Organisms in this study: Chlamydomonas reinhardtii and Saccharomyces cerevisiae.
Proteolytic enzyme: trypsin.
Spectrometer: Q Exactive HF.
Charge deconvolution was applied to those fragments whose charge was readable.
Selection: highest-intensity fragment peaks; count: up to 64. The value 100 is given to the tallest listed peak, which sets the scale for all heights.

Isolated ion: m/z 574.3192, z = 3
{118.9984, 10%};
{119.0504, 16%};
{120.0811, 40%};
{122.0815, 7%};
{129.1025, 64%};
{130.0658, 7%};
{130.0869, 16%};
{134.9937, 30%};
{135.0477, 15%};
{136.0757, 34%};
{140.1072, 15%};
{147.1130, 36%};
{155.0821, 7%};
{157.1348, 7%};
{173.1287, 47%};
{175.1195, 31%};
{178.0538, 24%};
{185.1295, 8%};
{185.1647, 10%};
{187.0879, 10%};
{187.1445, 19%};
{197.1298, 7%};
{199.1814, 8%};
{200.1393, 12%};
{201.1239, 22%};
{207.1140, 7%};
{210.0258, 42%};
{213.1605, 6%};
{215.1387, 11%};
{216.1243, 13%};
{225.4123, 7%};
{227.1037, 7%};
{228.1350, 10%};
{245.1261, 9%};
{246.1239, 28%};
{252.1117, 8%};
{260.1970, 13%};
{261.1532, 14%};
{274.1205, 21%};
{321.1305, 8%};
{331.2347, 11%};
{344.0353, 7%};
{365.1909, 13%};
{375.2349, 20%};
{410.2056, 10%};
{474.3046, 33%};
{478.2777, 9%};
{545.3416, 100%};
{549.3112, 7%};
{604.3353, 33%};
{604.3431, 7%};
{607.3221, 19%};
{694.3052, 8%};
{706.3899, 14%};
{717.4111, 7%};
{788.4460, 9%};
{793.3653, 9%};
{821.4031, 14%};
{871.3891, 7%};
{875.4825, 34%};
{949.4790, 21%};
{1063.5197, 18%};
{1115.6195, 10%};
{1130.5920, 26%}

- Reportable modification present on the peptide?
  Modifications to report: none.

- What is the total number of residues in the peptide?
  15 amino acid residues.

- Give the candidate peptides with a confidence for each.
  {"INHLEVDQNIAVISR": 0.90}

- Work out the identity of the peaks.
  545.3416 (y5), 474.3046 (y4), 175.1195 (y1), 949.4790 (b8), 375.2349 (y3), 607.3221 (b5), 1063.5197 (b9), 706.3899 (b6), 365.1909 (b3), 200.1393 (a2), 228.1350 (b2), 245.1261 (y2-NH3), 478.2777 (b4)